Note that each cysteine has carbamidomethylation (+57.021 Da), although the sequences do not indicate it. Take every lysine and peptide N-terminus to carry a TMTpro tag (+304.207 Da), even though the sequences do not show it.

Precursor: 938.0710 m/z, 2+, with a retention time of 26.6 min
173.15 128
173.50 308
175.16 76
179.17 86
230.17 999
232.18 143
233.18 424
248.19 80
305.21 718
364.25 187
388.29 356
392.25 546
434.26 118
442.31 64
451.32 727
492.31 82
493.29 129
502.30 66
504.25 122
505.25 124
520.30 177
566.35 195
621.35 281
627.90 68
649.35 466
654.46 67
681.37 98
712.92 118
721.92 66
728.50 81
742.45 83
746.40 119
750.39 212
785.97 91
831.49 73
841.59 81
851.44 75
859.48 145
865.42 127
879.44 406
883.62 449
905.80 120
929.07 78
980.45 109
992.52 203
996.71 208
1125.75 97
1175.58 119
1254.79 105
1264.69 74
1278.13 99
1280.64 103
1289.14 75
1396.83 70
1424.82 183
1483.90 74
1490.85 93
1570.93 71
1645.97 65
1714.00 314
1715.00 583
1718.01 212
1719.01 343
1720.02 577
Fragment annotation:
mz,ion
451.32,y1
883.62,y2
996.71,y3
1125.75,y4
1254.79,y5
627.90,y5^2
1483.90,y8
742.45,y8^2
392.25,b1
493.29,b2
621.35,b4
750.39,b5
879.44,b6
992.52,b7
1424.82,b8
712.92,b8^2
364.25,a1
851.44,a6
1396.83,a8
929.07,parent-18^2
305.21,tag ion
Top hit: STAGEEIKK
P(correct): 0.99
Mods: only the fixed ones; Elemental formula: C64[13C]21H146N14[15N]6O25; Precursor error: -1.1 ppm; Intensity explained: 39%; Cleavages seen: 7 of 8; Protein: Regulator of ubiquitous kinase (Sh3kbp1, A6IPM1); Observed mass: 1874.127 Da

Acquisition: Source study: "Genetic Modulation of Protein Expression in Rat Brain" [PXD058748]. Material from Rattus norvegicus was analysed. The sample: material: whole brain. The protease here was trypsin. Acquisition details: instrument Orbitrap Fusion, fragmentation HCD.